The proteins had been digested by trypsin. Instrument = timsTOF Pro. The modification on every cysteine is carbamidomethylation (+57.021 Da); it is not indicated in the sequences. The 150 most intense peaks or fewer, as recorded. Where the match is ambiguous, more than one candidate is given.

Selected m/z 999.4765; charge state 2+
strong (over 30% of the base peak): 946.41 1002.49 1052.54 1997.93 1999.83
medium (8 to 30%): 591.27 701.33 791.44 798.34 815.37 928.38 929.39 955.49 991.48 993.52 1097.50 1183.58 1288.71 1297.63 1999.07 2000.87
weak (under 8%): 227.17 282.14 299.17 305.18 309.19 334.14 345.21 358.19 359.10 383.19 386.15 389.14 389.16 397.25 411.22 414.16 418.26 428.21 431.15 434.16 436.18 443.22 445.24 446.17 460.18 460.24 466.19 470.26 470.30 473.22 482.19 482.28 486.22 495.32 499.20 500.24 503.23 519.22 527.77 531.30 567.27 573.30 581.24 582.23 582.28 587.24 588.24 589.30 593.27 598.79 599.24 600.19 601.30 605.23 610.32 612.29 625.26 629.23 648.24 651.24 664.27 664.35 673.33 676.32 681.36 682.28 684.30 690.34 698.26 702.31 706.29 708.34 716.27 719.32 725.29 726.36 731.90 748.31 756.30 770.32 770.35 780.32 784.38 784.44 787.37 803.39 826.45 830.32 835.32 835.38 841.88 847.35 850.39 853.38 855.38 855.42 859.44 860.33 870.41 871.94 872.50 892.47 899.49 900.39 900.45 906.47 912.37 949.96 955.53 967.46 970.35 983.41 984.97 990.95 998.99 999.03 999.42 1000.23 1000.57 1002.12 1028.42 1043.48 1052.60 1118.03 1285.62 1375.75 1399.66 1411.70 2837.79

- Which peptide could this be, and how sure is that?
  AQVECLNMPPPAVMDPTK
How sure: near certain
Not ruled out: none

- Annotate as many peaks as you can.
  282.14 -> b3-17; 299.17 -> b3; 345.21 -> y3; 428.21 -> b4; 443.22 -> y4-17; 460.24 -> y4; 588.24 -> b5; 591.27 -> y5; 673.33 -> a6; 684.30 -> b6-17; 690.34 -> y6; 701.33 -> b6; 787.37 -> a7; 798.34 -> b7-17; 815.37 -> b7; 841.88 -> y15-17^2; 850.39 -> y15^2; 928.38 -> b8-18; 929.39 -> b8-18+i; 946.41 -> b8; 955.49 -> y9; 990.95 -> parent-17^2; 1052.54 -> y10; 1183.58 -> y11; 1297.63 -> y12; 1997.93 -> parent